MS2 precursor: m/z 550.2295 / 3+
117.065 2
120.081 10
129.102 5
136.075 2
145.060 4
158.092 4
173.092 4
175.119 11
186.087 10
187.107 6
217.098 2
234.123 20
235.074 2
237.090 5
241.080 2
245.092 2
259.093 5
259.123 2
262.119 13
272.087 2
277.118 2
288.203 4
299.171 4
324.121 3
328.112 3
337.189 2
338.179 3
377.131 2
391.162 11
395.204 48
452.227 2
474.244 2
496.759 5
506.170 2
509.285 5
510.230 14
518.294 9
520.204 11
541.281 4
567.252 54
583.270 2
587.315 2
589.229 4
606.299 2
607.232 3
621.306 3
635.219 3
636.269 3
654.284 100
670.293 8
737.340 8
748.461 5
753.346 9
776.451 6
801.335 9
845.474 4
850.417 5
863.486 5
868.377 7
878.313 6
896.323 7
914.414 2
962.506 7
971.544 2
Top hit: NFEESSSDVSGDGYR (99%)
Modifications: none; Formula: C67H97N19O30; Theoretical neutral mass: 1647.6649 Da; Precursor error: +1.1 ppm; Explained intensity: 71%; Bonds covered: 12 of 14; From protein: UBA domain-containing protein (SMACR_07551, A0A8S8ZZB0); Protein's organism: Sordaria macrospora; Precursor neutral mass: 1647.667 Da
Peaks accounted for: 654.284 is y6 | 567.252 is y5 | 395.204 is y3 | 234.123 is a2 | 510.230 is y4 | 262.119 is b2 | 391.162 is b3 | 520.204 is b4 | 175.119 is y1 | 120.081 is immonium F | 753.346 is y7 | 868.377 is y8 | 896.323 is b8 | 187.107 is int. VS | 878.313 is b8-H2O | 259.093 is int. EE | 589.229 is b5-H2O | 145.060 is int. SG | 158.092 is y1-NH3 | 636.269 is y6-H2O | 338.179 is y2 | 607.232 is b5 | 136.075 is immonium Y | 117.065 is int. SG-CO | 377.131 is int. SSSD | 241.080 is int. EE-H2O | 277.118 is int. FE | 245.092 is b2-NH3

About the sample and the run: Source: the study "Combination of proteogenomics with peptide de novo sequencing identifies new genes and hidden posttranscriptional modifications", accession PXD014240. In terms of species, the sample is from Sordaria macrospora. Conditions of this sample: strain: R19027 (wild type); genotype: wild type; genome: PRJNA391581; material: mycelium; time: 7 days; medium: BMM liquid medium; method: trypsin digestion, pH 8. Proteins were subjected to digestion with trypsin.